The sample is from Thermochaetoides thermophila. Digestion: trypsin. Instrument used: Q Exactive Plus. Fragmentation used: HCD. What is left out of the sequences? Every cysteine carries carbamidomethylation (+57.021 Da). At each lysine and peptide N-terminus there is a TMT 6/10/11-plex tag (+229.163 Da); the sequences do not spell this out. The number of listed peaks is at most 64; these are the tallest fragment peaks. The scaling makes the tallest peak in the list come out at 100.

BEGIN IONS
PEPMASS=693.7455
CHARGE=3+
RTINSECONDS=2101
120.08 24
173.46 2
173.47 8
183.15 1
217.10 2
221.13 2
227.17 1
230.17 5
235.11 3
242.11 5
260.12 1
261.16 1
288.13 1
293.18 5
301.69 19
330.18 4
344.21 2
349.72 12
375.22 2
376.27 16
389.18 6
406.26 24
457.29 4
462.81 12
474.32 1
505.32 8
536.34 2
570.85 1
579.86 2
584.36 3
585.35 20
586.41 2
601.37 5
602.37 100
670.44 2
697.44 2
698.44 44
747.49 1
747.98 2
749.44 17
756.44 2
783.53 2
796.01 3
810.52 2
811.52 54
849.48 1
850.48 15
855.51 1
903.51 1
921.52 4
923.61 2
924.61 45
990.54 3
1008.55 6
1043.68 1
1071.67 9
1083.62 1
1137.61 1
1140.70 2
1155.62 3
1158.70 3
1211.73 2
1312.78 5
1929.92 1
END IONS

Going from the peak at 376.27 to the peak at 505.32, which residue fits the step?
Gap 129.05: glutamate (E), residue mass 129.04.

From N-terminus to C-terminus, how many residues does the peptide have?
14 residues in total.

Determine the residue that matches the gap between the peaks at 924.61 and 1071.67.
Spacing 147.06 -> phenylalanine (F), residue mass 147.07.

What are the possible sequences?
* NIQILLFSATFPEK	99%

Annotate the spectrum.
602.37 (y3), 811.52 (b5), 924.61 (b6), 698.44 (b4), 120.08 (immonium F), 585.35 (b3), 301.69 (y3++), 749.44 (y4), 376.27 (y1), 850.48 (y5), 1071.67 (b7), 505.32 (y2), 1008.55 (y7), 1312.78 (b10-H2O), 230.17 (cleaved tag), 242.11 (SAT-H2O internal), 921.52 (y6), 457.29 (b2), 235.11 (FS internal), 1155.62 (y8), 1158.70 (b8), 990.54 (y7-H2O), 584.36 (y3-H2O), 217.10 (FS-H2O internal), 375.22 (y4++), 1140.70 (b8-H2O), 1211.73 (b9-H2O), 670.44 (a4), 344.21 (b1), 783.53 (a5), 261.16 (LF internal), 1137.61 (y8-H2O), 903.51 (y6-H2O), 260.12 (SAT internal), 1043.68 (a7), 227.17 (IL internal)

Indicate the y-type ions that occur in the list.
y1, y2, y3, y4, y5, y6, y7 and y8.

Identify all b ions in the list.
b1, b2, b3, b4, b5, b6, b7 and b8.

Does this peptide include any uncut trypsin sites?
No, none.